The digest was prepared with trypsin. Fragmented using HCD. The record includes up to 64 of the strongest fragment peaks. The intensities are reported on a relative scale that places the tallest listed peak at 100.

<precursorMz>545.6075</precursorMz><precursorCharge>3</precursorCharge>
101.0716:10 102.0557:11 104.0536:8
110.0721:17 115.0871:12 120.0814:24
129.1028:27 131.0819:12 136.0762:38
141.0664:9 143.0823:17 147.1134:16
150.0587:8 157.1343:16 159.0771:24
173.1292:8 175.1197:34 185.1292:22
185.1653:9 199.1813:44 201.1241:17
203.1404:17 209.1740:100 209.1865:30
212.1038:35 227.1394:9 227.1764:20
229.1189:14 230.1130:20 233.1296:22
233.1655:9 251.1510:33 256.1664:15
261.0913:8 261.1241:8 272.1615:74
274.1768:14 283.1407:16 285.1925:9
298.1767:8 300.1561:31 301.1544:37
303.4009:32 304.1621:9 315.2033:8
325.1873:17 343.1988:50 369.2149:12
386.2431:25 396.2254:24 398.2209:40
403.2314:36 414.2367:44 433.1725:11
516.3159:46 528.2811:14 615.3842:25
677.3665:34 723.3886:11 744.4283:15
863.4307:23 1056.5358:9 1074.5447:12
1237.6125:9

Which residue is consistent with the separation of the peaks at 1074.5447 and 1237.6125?
The gap equals 163.0678 and corresponds to tyrosine (Y), which has a residue mass of 163.0633.

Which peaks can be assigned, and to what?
{"y4": 516.3159, "y7-H2O++": 414.2367, "immonium Y": 136.0762, "b4": 301.1544, "y3": 403.2314, "b3-H2O": 212.1038, "y1": 175.1197, "y5": 615.3842, "b2": 159.0771, "b3": 230.1130, "b4-H2O": 283.1407, "y6": 744.4283, "a2": 131.0819, "y10": 1074.5447, "immonium E": 102.0557, "PYGD internal": 433.1725, "y2": 304.1621, "b2-H2O": 141.0664, "y10-H2O": 1056.5358, "y11": 1237.6125}

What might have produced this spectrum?
#1 ASAAPYGDGTEVLVER | 0.99

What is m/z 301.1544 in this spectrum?
The m/z 301.1544 peak is b4, meaning the first 4 residues (ASAA), charge 1+.

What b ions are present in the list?
b2, b3 and b4.